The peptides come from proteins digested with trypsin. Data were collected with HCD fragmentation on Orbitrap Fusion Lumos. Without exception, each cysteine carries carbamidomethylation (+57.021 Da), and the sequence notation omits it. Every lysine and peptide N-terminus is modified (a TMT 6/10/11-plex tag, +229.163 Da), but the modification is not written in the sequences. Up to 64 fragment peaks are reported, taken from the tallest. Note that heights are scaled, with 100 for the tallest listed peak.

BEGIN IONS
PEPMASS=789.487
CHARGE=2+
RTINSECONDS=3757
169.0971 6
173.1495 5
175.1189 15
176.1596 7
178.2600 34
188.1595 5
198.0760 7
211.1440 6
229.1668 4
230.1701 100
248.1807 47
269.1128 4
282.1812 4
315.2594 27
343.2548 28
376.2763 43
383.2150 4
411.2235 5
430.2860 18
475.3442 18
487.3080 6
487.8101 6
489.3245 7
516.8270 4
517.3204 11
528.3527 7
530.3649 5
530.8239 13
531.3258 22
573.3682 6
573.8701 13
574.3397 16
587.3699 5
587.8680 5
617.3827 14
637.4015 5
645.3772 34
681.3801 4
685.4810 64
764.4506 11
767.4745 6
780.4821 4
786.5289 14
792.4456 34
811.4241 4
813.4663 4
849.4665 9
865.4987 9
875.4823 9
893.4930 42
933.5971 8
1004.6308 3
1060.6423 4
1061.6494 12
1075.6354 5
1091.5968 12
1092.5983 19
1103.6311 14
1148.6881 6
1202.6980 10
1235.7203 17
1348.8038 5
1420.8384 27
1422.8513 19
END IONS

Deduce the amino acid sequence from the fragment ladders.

Precursor m/z 789.487, charge 2+, neutral mass 1576.959 Da.

Start at 19.018 (water plus a proton) and follow the y series from the C-terminus:
y1 376.2763: +357.2585 = K(+229.16)
y2 475.3442: +99.0679 = V
y4 685.4810: +210.1368 = maybe L/I + P; order not shown
y5 786.5289: +101.0479 = T
y6 933.5971: +147.0682 = F
y7 1004.6308: +71.0337 = A
y8 1061.6494: +57.0186 = G
y9 1148.6881: +87.0387 = S
y10 1235.7203: +87.0322 = S
MH+ minus the last y ion: 342.25 = L/I with the terminal +229.16

b ladder from the N-terminus, baseline proton = 1.007:
b1 343.2548: +342.2475 = L/I with the terminal +229.16
b2 430.2860: +87.0312 = S
b3 517.3204: +87.0344 = S
b4 574.3397: +57.0193 = G
b5 645.3772: +71.0375 = A
b6 792.4456: +147.0684 = F
b7 893.4930: +101.0474 = T
b9 1103.6311: +210.1381 = maybe L/I + P; order not shown
b10 1202.6980: +99.0669 = V
Interval from the last b ion to the full peptide (MH+ less H2O): 357.26 = K(+229.16)

These singly charged ions give only part of the sequence: LSSGAFT(210.1381 Da)VK. Any L could be I.

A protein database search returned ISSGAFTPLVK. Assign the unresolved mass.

PL weighs 210.137, for the gap of 210.1381.
Calculated mass 1576.959 Da; observed 1576.959 Da.

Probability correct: 99%
Interpreted peaks: int(PL) 211.1440, whole tag 230.1701, a1 315.2594, b1 343.2548, y1 376.2763, b2 430.2860, y2 475.3442, a3 489.3245, b3 517.3204, y8²⁺ 531.3258, b4 574.3397, a5 617.3827, b5 645.3772, y4 685.4810, a6 764.4506, p-H2O²⁺ 780.4821, y5 786.5289, b6 792.4456, a7 865.4987, b7-H2O 875.4823, b7 893.4930, y6 933.5971, y7 1004.6308, y8 1061.6494, a9 1075.6354, b9 1103.6311, y9 1148.6881, b10 1202.6980, y10 1235.7203